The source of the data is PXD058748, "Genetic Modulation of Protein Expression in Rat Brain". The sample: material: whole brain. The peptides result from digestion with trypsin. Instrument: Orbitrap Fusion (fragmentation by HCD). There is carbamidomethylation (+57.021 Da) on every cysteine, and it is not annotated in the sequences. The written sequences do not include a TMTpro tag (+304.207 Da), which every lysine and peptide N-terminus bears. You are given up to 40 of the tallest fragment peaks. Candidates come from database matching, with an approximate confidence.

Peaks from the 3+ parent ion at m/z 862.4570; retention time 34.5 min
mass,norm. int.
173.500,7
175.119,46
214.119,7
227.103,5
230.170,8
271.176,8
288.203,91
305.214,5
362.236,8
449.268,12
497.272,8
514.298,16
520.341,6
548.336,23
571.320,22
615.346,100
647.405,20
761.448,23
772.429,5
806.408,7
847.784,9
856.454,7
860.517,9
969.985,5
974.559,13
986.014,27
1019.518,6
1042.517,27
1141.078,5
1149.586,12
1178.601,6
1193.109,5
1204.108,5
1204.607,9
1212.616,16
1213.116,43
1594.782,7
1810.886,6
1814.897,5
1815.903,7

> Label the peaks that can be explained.
175.119: y1, 288.203: y2, 514.298: y4, 615.346: y5, 1042.517: y9, 806.408: y14^2, 969.985: y17^2, 1019.518: y18^2, 362.236: b1, 449.268: b2, 548.336: b3, 647.405: b4, 761.448: b5, 860.517: b6, 974.559: b7, 772.429: b12^2, 986.014: b16^2, 1149.586: b19^2, 271.176: y2-17, 497.272: y4-17, 1594.782: y14-17, 1141.078: b19-17^2, 520.341: a3, 856.454: precursor-18^3, 214.119: internal VN, 227.103: internal PE, 305.214: intact tag

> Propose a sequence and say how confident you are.
GSVVNVNPTNTRPQSDTPEIR
Confidence in the match: near certain
Next best: none found

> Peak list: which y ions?
y1, y2, y4, y5, y9, y14, y17 and y18.